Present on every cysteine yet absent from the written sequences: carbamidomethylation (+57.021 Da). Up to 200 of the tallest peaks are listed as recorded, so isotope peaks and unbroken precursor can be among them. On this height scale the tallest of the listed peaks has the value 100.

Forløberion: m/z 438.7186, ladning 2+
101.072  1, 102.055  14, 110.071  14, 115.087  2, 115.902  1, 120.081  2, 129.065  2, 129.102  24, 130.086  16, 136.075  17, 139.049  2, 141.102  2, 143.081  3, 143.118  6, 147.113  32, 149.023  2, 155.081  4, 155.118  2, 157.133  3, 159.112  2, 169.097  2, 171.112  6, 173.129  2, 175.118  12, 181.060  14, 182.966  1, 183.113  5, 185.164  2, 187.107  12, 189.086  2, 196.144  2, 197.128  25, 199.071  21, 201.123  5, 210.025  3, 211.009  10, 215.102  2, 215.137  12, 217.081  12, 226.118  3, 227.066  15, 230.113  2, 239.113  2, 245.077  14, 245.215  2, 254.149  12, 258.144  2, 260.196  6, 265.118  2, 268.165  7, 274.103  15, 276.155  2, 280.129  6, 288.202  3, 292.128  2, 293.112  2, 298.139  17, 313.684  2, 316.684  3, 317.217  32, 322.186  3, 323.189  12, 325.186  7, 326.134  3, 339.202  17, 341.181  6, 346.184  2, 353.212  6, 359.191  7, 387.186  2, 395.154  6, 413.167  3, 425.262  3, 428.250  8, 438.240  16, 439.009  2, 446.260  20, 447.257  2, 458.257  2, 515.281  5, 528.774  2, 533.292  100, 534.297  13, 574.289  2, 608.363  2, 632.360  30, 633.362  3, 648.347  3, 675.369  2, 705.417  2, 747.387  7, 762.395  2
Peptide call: EDVSEGLK
Match confidence: 99%
Chemical formula: C36H61N9O16; Theoretical neutral mass: 875.4236 Da; Precursor mass error: -1.1 ppm; Intensity explained: 55%; Cleavages seen: 7 of 7; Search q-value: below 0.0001; Taxon: Mus musculus; Measured neutral mass: 875.423 Da; Order taken from the database: none
Peaks accounted for: y1 = 147.113, y2 = 260.196, y3 = 317.217, y4 = 446.260, y5 = 533.292, y6 = 632.360, y6++ = 316.684, y7 = 747.387, b2 = 245.077, y1-H2O = 129.102, y1-NH3 = 130.086, y4-H2O = 428.250, y5-H2O = 515.281, y5-H2O++ = 258.144, b2-H2O = 227.066, b3-H2O = 326.134, b4-H2O = 413.167, a1 = 102.055, a2 = 217.081, GL-CO internal = 143.118, VS-CO internal = 159.112, VS-H2O internal = 169.097, GL internal = 171.112, VS internal = 187.107, DV internal = 215.102, SEG internal = 274.103, SEGL internal = 387.186, y5 iso1 = 534.297, y6 iso1 = 633.362

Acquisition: Taxon: Mus musculus. Experimental condition: material: brain lysate; extract: RNA pulldown eluate (biotin elution). Peptides were produced with trypsin as the protease. Measurements were performed with Q Exactive HF as the instrument.